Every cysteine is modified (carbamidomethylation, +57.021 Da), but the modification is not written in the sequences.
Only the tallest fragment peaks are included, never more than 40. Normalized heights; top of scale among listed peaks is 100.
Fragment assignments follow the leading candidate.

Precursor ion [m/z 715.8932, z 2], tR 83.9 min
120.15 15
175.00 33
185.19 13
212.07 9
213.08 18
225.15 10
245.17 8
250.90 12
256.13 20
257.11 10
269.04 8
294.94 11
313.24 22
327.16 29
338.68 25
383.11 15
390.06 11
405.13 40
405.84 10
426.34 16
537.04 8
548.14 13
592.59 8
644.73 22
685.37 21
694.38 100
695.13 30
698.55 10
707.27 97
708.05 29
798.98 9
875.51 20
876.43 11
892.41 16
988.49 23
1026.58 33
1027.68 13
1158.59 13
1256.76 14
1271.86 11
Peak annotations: y1 +R 175.00 | y3 +VM 405.13 | y7 892.41 | y11(2+) 644.73 | b2 +[Carbamyl]-VI 256.13 | b3 +G 313.24 | b4 +I 426.34 | b9 1026.58 | b11 +VM 1256.76 | y8-17 988.49 | y10-17 1158.59 | prec-18(2+) 707.27 | b9 isotope 1027.68
Best candidate: [Carbamyl]-VIGILSERDVMR
Certainty: medium
Alternative assignments: nothing close
Neutral mass: 1429.772 Da

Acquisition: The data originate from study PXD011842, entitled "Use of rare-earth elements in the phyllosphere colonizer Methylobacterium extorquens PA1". Species: Methylorubrum extorquens PA1. The sample: strain: PA1; material: bacterial cells. Proteins were proteolysed with trypsin. Peptides were fragmented with HCD and the spectra were recorded on Orbitrap Fusion. Fragment m/z values are accurate only to about 0.5.